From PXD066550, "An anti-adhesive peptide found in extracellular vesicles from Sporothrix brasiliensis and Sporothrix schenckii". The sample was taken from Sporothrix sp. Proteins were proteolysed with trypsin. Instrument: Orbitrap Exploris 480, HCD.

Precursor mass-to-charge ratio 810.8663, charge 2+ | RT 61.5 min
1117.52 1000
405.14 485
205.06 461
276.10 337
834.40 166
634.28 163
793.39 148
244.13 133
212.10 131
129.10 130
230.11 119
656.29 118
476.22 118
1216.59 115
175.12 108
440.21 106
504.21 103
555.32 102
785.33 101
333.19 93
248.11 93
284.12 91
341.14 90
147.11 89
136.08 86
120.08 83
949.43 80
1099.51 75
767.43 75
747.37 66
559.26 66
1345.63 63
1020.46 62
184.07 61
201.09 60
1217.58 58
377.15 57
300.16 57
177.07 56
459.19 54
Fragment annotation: 147.11 -> y1 +K, 333.19 -> y2 +W, 634.28 -> y5 +GDE, 747.37 -> y6 +L, 834.40 -> y7 +S, 949.43 -> y8 +D, 1020.46 -> y9 +A, 1117.52 -> y10 +P, 559.26 -> y10++, 1216.59 -> y11 +V, 1345.63 -> y12 +E, 205.06 -> b2 +M(ox)G, 276.10 -> b3 +A, 405.14 -> b4 +E, 504.21 -> b5 +V, 129.10 -> y1-H2O, 1099.51 -> y10-H2O, 212.10 -> b3-CH4SO, 341.14 -> b4-CH4SO, 177.07 -> a2, 248.11 -> a3, 377.15 -> a4, 476.22 -> a5, 201.09 -> int(AE), 284.12 -> int(PAD), 300.16 -> int(AEV)
Interpretation: M(ox)GAEVPADSLGDEWK (firm, 99%)
PTMs: oxidation on M1 | Monoisotopic mass: 1619.7137 Da | Matched intensity: 76% | Bonds covered: 11 of 14 | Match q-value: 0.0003 | Source protein: 40S ribosomal protein S6 (RPS6, A0ABP0B6W6) | Neutral mass: 1619.718 Da | Residues the ladder does not order: M1-G2, G11-E13